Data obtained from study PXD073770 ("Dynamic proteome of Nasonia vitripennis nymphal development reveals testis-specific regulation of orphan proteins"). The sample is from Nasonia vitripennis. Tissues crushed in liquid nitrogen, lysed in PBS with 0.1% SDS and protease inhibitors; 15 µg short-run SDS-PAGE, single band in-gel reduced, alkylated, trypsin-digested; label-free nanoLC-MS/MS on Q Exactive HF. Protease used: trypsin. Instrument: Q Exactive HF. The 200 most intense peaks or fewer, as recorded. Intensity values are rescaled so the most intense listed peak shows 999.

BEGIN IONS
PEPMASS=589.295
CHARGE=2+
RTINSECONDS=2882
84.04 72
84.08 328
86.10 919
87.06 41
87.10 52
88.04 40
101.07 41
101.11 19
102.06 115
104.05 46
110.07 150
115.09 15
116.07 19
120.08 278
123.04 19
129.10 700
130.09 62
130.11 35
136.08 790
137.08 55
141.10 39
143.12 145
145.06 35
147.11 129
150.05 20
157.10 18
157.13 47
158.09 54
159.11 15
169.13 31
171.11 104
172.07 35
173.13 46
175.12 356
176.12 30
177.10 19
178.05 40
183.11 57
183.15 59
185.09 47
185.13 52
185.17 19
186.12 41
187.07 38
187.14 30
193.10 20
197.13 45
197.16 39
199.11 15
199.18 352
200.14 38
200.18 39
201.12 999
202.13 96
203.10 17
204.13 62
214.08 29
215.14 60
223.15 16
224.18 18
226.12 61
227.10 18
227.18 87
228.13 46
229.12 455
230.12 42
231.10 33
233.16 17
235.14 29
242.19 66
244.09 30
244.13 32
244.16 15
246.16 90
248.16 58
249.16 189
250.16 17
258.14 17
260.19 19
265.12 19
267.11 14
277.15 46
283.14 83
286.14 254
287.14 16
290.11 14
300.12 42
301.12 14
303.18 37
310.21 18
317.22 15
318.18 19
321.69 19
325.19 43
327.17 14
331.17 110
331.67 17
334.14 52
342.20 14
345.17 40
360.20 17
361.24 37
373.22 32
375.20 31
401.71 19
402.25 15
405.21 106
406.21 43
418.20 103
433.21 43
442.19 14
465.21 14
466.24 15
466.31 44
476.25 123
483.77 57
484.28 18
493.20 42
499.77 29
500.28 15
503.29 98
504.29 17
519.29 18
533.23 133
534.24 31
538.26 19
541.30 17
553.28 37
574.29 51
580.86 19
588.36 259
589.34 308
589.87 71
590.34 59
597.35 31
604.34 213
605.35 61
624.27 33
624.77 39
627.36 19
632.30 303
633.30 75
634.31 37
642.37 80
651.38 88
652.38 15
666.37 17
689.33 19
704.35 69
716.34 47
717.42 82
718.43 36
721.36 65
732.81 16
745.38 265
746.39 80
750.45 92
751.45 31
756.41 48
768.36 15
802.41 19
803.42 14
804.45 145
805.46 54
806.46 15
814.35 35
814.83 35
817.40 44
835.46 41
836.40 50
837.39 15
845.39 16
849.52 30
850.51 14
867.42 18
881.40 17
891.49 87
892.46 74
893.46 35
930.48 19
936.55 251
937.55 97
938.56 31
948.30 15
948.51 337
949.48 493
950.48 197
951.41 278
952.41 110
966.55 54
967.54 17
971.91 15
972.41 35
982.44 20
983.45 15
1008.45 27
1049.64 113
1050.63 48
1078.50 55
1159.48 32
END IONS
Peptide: VEGFIVDQDR
ID confidence: 99%
Other contenders: none
Mods: none | Calculated monoisotopic mass: 1176.5775 Da | Share of listed intensity explained: 36% | Protein match: Oxysterol-binding protein (100124041, A0A7M7QFW3) | Position in protein: 239-248 | Taxon: Nasonia vitripennis | Neutral mass: 1176.575 Da | Order not shown by the fragments: V1-E2, Q8-D9
Assignments: Imm-E-18 at 84.04; Imm-L/I at 86.10; Imm-L/I isotope at 87.10; Imm-D at 88.04; Imm-Q at 101.07; Imm-E at 102.06; Imm-F at 120.08; y1-17 at 158.09; y1 at 175.12; y1 isotope at 176.12; a2 at 201.12; a2 isotope at 202.13; b2 at 229.12; b2 isotope at 230.12; a3 at 258.14; b3 at 286.14; b3 isotope at 287.14; GFI internal at 318.18; EGF internal at 334.14; a4 at 405.21; y3 at 418.20; b4 at 433.21; y8-18(2+) at 466.24; y4 at 533.23; y4 isotope at 534.24; y5 at 632.30; y5 isotope at 633.30; y5 2nd isotope at 634.31; y6 at 745.38; y6 isotope at 746.39; y8 at 949.48; y8 isotope at 950.48
Probable second peptide in the scan: GNYEYFMQK [z=2] - y1 at 147.11; b2 at 172.07; y3 at 406.21; y4 at 553.28; y5 at 716.34; y6 at 845.39; y7 at 1008.45